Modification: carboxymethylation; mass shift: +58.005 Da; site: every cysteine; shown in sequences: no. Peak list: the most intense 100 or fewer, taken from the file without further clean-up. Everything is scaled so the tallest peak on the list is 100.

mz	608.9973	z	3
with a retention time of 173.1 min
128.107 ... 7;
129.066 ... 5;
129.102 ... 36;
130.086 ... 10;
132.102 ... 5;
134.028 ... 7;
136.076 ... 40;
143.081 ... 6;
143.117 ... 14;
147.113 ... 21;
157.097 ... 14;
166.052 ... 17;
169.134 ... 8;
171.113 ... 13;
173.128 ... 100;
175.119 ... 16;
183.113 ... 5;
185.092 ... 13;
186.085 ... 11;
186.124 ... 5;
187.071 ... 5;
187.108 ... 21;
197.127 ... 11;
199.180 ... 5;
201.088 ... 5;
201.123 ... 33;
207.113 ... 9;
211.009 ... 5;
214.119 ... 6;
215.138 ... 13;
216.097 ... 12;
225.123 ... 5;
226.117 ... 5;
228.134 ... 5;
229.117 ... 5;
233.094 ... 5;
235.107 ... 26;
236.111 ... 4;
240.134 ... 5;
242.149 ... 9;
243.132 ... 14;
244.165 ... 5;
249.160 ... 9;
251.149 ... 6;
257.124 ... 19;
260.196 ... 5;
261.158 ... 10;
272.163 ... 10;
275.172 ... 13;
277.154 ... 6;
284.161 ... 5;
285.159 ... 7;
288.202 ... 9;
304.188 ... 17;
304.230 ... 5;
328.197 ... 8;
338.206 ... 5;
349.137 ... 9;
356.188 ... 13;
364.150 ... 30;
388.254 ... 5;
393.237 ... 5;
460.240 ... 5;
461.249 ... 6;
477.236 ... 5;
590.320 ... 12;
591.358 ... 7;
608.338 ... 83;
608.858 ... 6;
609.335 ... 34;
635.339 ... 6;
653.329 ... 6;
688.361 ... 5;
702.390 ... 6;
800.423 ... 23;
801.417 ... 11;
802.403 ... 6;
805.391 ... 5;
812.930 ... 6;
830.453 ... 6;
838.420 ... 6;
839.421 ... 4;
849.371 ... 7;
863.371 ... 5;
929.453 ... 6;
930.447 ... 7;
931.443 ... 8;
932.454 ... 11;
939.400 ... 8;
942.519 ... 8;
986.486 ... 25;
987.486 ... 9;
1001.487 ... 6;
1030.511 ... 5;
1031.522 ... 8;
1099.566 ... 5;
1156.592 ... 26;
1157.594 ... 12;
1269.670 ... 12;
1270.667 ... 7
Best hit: TVAANVIGIGEPSRPSEK (99%)
Mass error: -2.2 ppm | Bond coverage: 10 of 17 | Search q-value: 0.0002
Annotated peaks:
ion	m/z
y1-H2O	129.102
y1-NH3	130.086
y1	147.113
a2	173.128
b2-H2O	183.113
b2	201.123
int(GIG)	228.134
int(VAA)	242.149
a3	244.165
int(AAN)	257.124
b3	272.163
int(VAAN)	356.188
y4	460.240
y12²⁺	635.339
y7	800.423
y16²⁺	812.930
y8	929.453
y9	986.486
y9 M+1	987.486
y10	1099.566
y11	1156.592
y11 M+1	1157.594
y12	1269.670
y12 M+1	1270.667

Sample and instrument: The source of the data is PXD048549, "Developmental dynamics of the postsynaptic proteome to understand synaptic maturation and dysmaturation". Species listed for the study: Callithrix jacchus and Mus musculus. Sample details: health: normal; time: adult; extract: postsynaptic density fraction. The protease used was trypsin. Fragmentation: HCD; instrument: Q Exactive HF-X.